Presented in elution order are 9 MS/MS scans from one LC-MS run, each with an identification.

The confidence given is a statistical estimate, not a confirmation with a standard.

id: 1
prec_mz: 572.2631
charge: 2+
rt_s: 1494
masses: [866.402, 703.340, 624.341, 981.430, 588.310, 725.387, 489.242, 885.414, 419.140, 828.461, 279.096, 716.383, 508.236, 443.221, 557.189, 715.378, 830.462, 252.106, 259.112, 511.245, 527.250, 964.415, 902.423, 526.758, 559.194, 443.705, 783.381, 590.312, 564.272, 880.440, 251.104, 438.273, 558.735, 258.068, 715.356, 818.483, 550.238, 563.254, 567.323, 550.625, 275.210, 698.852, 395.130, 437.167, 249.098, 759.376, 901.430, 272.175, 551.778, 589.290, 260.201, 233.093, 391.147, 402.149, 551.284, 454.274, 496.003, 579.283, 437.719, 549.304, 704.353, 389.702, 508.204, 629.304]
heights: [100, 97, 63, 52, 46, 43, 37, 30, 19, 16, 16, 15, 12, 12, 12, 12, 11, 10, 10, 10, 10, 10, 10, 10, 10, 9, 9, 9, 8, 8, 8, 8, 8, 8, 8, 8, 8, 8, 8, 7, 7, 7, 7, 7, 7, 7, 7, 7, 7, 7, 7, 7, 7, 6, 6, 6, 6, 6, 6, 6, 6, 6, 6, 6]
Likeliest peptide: (pyro)-QFC(cam)TGEYKK (0.99)
Cleavages seen: 6 of 8
Fragment assignments:
y2 275.21
y3 438.27
y4 567.32
y5 624.34
y6 725.39
y7 885.41
y7^2 443.22
b2 259.11
b3 419.14
y4-H2O 549.30
y8-NH3^2 508.24
b5-H2O 559.19
a3 391.15
precursor-H2O^2 563.25
Looks chimeric with: YDYDVNEAR (2+, m/z 572.75): y4 489.24, b4 557.19, y5 588.31, y6 703.34, y7 866.40, y8 981.43

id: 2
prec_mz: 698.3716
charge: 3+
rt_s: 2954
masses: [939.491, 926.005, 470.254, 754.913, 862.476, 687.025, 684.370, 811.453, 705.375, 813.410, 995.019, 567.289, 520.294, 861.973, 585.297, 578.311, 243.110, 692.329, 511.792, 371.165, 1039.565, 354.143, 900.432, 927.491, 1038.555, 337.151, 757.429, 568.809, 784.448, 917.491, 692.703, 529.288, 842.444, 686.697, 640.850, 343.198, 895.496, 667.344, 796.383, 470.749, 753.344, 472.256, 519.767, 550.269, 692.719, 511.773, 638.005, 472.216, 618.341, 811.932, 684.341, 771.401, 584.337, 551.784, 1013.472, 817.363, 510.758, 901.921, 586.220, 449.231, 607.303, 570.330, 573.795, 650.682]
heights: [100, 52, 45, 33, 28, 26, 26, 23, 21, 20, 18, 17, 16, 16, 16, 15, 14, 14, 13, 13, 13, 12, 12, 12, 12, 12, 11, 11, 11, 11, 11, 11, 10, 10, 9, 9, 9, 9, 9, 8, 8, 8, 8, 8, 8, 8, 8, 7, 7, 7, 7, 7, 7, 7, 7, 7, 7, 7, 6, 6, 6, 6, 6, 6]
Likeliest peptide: NQQTLVENKVPAFQSVYK (0.99)
Cleavages seen: 10 of 17
Fragment assignments:
y6 771.40
y7 842.44
y8 939.49
y8^2 470.25
y9 1038.56
y11^2 640.85
y12^2 705.38
y13^2 754.91
y14^2 811.45
y15^2 861.97
y16^2 926.01
b2 243.11
b3 371.17
b4 472.22
b5 585.30
b6 684.37
b7 813.41
y5-NH3 607.30
y16-NH3^2 917.49
b3-NH3 354.14
b5-H2O 567.29
b6-NH3 667.34
b7-NH3 796.38
b9-NH3^2 519.77
b10-H2O^2 568.81
precursor-NH3^3 692.70
internal QTL 343.20
y15^2+i 862.48
y9+i 1039.57

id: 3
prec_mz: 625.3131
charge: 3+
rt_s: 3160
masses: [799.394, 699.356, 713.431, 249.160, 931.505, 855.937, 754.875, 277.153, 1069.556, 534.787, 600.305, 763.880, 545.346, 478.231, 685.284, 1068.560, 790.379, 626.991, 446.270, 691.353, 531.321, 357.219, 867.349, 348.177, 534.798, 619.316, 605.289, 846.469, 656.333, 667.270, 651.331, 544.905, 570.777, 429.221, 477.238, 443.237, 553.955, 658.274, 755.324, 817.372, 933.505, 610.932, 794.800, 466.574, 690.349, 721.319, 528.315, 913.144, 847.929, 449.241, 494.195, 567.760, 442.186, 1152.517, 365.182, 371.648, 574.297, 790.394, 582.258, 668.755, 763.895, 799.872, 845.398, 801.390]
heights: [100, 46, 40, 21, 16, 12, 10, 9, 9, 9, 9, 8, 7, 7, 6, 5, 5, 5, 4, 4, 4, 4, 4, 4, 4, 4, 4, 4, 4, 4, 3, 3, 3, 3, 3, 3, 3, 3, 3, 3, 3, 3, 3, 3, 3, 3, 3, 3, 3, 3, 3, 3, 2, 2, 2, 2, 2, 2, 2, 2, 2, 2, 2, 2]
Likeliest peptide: YIAEPTMHSMPAVALSR (0.99)
Cleavages seen: 10 of 16
Fragment assignments:
y4 446.27
y5 545.35
y7 713.43
y7^2 357.22
y9 931.51
y10 1068.56
y10^2 534.79
y11^2 600.31
y13^2 699.36
y14^2 763.88
y15^2 799.39
y16^2 855.94
b2 277.15
b4 477.24
y5-NH3 528.32
y13-H2O^2 690.35
y14-H2O^2 754.88
y15-H2O^2 790.39
a2 249.16
a4 449.24
precursor-H2O^3 619.32
internal PTMHSM 685.28

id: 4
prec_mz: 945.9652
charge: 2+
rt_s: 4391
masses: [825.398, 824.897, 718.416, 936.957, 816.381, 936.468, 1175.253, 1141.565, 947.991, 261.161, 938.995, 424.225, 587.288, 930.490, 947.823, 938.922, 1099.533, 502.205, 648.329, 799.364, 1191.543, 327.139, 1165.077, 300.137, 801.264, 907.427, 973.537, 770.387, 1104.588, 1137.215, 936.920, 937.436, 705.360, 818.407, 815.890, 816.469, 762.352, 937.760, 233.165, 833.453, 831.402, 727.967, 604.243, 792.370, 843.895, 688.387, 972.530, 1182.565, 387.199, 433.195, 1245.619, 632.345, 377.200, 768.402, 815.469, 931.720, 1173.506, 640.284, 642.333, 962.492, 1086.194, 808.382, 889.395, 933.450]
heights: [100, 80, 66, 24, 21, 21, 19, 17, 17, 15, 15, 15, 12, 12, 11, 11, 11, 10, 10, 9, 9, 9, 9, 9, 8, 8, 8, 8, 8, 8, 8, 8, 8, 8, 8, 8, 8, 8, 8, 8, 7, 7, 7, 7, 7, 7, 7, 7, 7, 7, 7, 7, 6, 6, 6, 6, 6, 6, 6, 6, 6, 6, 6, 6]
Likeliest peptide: IFYYIDDQDPPYLTK (0.90)
Cleavages seen: 4 of 14
Fragment assignments:
y6 718.42
y13^2 815.89
b2 261.16
b3 424.23
b4 587.29
b9 1173.51
a2 233.17
precursor-H2O^2 936.96

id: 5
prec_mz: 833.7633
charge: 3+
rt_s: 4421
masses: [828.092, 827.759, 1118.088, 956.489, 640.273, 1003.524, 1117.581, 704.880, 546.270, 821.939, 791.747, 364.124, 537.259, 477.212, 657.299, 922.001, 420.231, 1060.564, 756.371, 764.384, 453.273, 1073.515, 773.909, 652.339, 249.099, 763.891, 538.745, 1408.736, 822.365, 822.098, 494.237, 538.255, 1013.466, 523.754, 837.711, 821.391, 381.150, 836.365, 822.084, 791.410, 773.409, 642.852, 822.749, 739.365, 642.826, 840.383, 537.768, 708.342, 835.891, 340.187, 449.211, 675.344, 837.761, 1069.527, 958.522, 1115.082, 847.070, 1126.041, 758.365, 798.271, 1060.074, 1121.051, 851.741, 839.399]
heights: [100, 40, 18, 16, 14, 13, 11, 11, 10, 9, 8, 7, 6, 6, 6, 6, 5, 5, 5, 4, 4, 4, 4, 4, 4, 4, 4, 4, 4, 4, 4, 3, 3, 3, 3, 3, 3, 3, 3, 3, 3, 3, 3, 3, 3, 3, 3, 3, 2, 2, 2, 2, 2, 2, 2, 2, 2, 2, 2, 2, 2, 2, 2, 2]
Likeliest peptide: QHDIYVTPHPIEIPYYLC(cam)IK (0.99)
Cleavages seen: 10 of 19
Fragment assignments:
y3 420.23
y7 956.49
y11 1408.74
y11^2 704.88
y12^2 773.41
y13^2 821.94
y15^2 922.00
y16^2 1003.52
y17^2 1060.07
y18^2 1117.58
b3 381.15
b4 494.24
b5 657.30
b6 756.37
b9^2 546.27
b2-NH3 249.10
b3-NH3 364.12
b4-NH3 477.21
b5-NH3 640.27
b7-H2O 839.40
b7-NH3 840.38
b9-H2O 1073.52
b9-H2O^2 537.26
b11-NH3^2 642.83
b13-NH3^2 763.89
precursor-H2O^3 827.76
precursor-NH3^3 828.09
internal PIE 340.19
internal PIEI 453.27
y12^2+i 773.91
y18^2+i 1118.09

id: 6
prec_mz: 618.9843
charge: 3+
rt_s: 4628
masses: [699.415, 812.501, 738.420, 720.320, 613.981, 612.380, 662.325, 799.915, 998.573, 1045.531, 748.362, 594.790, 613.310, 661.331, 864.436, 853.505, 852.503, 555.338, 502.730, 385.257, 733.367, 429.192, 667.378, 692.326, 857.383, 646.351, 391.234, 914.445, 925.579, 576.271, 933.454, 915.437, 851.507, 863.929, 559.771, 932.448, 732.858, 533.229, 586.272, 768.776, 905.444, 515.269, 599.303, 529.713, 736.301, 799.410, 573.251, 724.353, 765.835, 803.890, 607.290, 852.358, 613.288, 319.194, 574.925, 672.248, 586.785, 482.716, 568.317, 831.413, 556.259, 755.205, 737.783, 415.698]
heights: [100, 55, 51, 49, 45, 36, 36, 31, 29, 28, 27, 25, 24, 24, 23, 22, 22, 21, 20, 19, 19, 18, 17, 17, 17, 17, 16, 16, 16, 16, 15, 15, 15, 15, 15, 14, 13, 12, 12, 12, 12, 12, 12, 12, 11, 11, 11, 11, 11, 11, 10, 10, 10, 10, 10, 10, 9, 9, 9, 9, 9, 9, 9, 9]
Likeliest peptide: KEEDAFHFIAYIPFK (0.99)
Cleavages seen: 9 of 14
Fragment assignments:
y3 391.23
y5 667.38
y6 738.42
y7 851.51
y8 998.57
y9^2 568.32
y13^2 799.41
y14^2 863.93
b5 573.25
b6 720.32
b7 857.38
b7^2 429.19
b8^2 502.73
b10^2 594.79
b12^2 732.86
b10-NH3^2 586.27
b12-NH3^2 724.35
a6 692.33
precursor-NH3^3 613.31
y14^2+i 864.44

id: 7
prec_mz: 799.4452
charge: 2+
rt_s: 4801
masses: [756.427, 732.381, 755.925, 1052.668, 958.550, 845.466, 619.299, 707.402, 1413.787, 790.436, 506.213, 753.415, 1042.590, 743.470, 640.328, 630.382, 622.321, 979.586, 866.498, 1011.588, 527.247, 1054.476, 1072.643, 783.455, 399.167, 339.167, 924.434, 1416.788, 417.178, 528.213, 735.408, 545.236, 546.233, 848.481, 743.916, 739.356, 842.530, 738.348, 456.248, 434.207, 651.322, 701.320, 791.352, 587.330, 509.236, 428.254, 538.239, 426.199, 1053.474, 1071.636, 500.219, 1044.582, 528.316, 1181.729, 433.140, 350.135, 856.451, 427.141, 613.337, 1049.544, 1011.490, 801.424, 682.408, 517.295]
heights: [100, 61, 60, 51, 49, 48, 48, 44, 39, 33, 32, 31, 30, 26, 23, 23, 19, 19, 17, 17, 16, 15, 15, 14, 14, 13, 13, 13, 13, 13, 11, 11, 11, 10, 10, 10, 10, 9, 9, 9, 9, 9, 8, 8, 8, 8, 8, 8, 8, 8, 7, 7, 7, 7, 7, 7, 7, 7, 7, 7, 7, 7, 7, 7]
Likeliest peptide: SPPGSTLLLILNC(cam)GR (0.99)
Cleavages seen: 10 of 14
Fragment assignments:
y4 506.21
y5 619.30
y6 732.38
y7 845.47
y8 958.55
y9 1071.64
y13 1413.79
y13^2 707.40
y14^2 755.93
b4 339.17
b5 426.20
b6 527.25
b7 640.33
b8 753.42
b9 866.50
b10 979.59
b6-H2O 509.24
b7-H2O 622.32
b8-H2O 735.41
b9-H2O 848.48
precursor-H2O^2 790.44
internal PGSTL 456.25
y14^2+i 756.43

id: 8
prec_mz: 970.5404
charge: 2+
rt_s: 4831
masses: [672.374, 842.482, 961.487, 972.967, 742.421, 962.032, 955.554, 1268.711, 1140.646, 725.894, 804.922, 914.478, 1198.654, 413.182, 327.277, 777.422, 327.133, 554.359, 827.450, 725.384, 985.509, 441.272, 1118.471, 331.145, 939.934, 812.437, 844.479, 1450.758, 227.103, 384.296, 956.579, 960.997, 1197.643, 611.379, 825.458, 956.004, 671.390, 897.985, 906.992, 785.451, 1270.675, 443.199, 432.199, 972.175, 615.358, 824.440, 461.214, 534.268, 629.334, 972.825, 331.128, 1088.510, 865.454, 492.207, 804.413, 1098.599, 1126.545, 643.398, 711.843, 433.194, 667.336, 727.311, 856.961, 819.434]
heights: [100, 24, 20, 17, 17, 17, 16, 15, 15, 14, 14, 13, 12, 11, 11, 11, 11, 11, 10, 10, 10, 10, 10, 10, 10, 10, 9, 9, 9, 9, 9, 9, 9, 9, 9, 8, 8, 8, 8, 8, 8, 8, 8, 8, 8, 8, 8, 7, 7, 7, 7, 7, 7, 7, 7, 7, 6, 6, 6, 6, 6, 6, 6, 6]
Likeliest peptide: KILGC(cam)VENALGLPEWIK (0.90)
Cleavages seen: 7 of 16
Fragment assignments:
y5 672.37
y6 785.45
y7 842.48
y8 955.55
y10 1140.65
b6 671.39
b8 914.48
b9 985.51
b10 1098.60
b12 1268.71
y7-NH3 825.46
y16-NH3^2 897.99
a3 327.28
a6 643.40
precursor-NH3^2 962.03
internal LGC(cam) 331.15
internal PEW 413.18

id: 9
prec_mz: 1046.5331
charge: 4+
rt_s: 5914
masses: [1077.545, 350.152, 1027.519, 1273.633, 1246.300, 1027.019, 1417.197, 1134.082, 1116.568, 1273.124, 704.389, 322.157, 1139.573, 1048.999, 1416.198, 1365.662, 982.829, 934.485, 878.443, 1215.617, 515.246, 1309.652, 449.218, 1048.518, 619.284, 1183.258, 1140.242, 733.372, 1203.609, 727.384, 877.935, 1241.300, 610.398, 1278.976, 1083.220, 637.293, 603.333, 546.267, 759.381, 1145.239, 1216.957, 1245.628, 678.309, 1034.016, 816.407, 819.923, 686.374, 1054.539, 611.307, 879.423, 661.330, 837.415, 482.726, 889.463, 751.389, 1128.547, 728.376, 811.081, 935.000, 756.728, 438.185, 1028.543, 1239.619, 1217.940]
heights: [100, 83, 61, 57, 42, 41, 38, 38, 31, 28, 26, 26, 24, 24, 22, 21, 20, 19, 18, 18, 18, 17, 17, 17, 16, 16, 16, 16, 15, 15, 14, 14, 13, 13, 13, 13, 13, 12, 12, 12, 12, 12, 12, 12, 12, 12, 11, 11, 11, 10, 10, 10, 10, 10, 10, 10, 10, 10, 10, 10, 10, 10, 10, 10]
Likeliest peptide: YWVSTLSTSTLLTNADYITGQISDVADKLEQAESHLGR (0.90)
Cleavages seen: 17 of 37
Fragment assignments:
y10 1139.57
y13^2 727.38
y16^2 877.94
y17^2 934.49
y19^2 1027.02
y20^2 1077.55
y21^2 1134.08
y22^2 1215.62
y23^2 1273.12
y25^2 1365.66
y26^2 1416.20
y32^3 1145.24
y35^3 1245.63
b2 350.15
b3 449.22
b5 637.29
b7 837.42
b11 1239.62
y7-H2O 751.39
b5-H2O 619.28
a2 322.16
y16^2+i 878.44
y19^2+i 1027.52
y23^2+i 1273.63

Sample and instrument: The specimen is from Adineta vaga. The sample: material: whole animal soluble protein extract. The digesting enzyme was trypsin. Instrument = timsTOF Pro.